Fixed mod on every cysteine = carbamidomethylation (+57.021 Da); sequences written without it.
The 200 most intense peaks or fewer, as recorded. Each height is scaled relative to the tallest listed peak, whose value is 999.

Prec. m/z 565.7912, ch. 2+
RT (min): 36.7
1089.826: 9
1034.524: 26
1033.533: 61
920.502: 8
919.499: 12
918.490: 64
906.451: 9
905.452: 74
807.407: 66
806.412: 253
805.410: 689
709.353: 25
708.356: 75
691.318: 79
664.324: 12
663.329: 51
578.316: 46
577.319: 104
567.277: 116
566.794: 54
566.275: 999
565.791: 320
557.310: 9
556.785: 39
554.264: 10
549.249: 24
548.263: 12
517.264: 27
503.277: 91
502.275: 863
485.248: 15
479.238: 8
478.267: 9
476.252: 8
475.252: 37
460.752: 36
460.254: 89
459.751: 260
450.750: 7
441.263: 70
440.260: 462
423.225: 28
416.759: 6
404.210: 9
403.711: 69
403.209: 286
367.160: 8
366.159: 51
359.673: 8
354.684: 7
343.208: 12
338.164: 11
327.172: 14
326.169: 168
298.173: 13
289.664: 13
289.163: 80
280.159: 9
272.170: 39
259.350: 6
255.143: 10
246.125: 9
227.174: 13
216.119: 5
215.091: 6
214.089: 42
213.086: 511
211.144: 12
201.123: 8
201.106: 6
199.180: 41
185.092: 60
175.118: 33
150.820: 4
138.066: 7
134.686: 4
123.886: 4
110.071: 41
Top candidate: PDLPMHPAPR 0.99
Theoretical neutral mass: 1129.5702 Da; Precursor error: -2.1 ppm; Backbone bonds with an ion: 9 of 9; Protein match: Ubiquitin carboxyl-terminal hydrolase 25 (USP25, Q9UHP3); Location: 529-538; Protein's organism: Homo sapiens; Residues the ladder does not order: none
Identified fragments: 110.07: H immonium, 175.12: y(1), 185.09: a(2), 211.14: int. LP, 213.09: b(2), 214.09: b(2) M+1, 215.09: b(2) M+2, 255.14: y(2)-NH3, 272.17: y(2), 289.16: y(5)++, 289.66: y(5)++ M+1, 298.17: a(3), 326.17: b(3), 327.17: b(3) M+1, 343.21: y(3), 354.68: y(6)++, 366.16: int. PMH, 367.16: int. PMH M+1, 403.21: y(7)++, 403.71: y(7)++ M+1, 404.21: y(7)++ M+2, 423.23: b(4), 440.26: y(4), 441.26: y(4) M+1, 459.75: y(8)++, 460.25: y(8)++ M+1, 460.75: y(8)++ M+2, 517.26: y(9)++, 554.26: b(5), 556.79: precursor-H2O++, 565.79: precursor++, 577.32: y(5), 663.33: a(6), 691.32: b(6), 708.36: y(6), 709.35: y(6) M+1, 805.41: y(7), 806.41: y(7) M+1, 918.49: y(8), 919.50: y(8) M+1, 920.50: y(8) M+2, 1033.53: y(9)

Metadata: The sample derives from Homo sapiens. MS2 fragmentation method: HCD.